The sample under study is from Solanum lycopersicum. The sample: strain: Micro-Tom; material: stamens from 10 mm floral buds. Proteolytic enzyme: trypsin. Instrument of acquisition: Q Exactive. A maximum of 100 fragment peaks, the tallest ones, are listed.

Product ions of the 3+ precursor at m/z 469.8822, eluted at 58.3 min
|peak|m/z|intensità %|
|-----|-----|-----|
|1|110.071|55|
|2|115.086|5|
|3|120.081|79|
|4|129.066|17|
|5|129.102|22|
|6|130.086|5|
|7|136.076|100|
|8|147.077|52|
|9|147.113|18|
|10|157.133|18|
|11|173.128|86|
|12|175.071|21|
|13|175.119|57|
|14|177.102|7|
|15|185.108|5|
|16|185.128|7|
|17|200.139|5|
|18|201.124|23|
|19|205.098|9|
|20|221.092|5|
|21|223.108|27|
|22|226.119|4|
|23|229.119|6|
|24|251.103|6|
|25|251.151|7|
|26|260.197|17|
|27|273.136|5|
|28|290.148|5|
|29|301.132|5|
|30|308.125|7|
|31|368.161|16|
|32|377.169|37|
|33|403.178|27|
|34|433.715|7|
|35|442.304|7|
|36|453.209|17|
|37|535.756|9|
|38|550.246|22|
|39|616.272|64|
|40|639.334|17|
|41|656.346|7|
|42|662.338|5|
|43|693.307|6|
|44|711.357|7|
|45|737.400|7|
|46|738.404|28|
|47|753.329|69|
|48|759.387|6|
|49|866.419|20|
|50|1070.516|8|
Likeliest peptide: SSYGFIHYYDR
Chance of being right: 99%
Modified residues: none; Elemental formula: C66H86N16O19; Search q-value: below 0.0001; Organism: Solanum lycopersicum; Precursor neutral mass: 1406.625 Da
Peak annotations:
m/z 110.071: immonium H
m/z 120.081: immonium F
m/z 136.076: immonium Y
m/z 147.077: a2
m/z 175.071: b2
m/z 175.119: y1
m/z 177.102: GF-CO internal
m/z 205.098: GF internal
m/z 221.092: YG internal
m/z 223.108: SY-CO internal
m/z 251.103: SY internal
m/z 251.151: IH internal
m/z 273.136: HY-CO internal
m/z 290.148: y2
m/z 301.132: HY internal
m/z 308.125: SYG internal
m/z 368.161: y5-H2O 2+
m/z 377.169: y5 2+
m/z 433.715: y6 2+
m/z 453.209: y3
m/z 535.756: y8 2+
m/z 616.272: y4
m/z 753.329: y5
m/z 866.419: y6
m/z 1070.516: y8
Likely also present: RMDFVPDESAIK/3 at m/z 469.90, with y1 147.113, y2 260.197, b3 403.178, b4 550.246, y6 662.338, y7 759.387